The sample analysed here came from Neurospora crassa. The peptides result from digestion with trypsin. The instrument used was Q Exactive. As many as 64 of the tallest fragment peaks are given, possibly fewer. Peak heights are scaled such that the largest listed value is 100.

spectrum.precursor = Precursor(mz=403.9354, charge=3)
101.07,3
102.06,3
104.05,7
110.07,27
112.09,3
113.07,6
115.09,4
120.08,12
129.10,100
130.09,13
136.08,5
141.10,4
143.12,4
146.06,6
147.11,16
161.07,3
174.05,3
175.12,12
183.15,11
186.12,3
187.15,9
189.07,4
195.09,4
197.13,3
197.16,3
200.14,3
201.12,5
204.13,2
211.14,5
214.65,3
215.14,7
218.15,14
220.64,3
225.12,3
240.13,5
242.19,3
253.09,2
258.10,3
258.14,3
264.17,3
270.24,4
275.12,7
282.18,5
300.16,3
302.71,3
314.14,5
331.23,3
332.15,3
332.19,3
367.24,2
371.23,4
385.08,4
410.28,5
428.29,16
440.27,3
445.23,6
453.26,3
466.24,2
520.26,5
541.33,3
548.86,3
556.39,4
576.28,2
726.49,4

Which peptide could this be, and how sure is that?
* LKELGIKPIAK (99%)

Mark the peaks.
imm(E) 102.06; y1-H2O 129.10; y1-NH3 130.09; y1 147.11; y2-H2O 200.14; y2-NH3 201.12; y4++ 214.65; y2 218.15; b2 242.19; internal-PIA 282.18; internal-ELG 300.16; y3 331.23; b3 371.23; y4-H2O 410.28; y4 428.29; b5 541.33; y10++ 548.86; y5 556.39; y7 726.49

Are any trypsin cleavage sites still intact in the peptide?
1 in total, after K2.

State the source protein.
acetyl-CoA C-acetyltransferase (NCU02571, Q7SHP4), residues 270 to 280.

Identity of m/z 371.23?
m/z 371.23 corresponds to b3, i.e. the first 3 residues (LKE), charge 1+.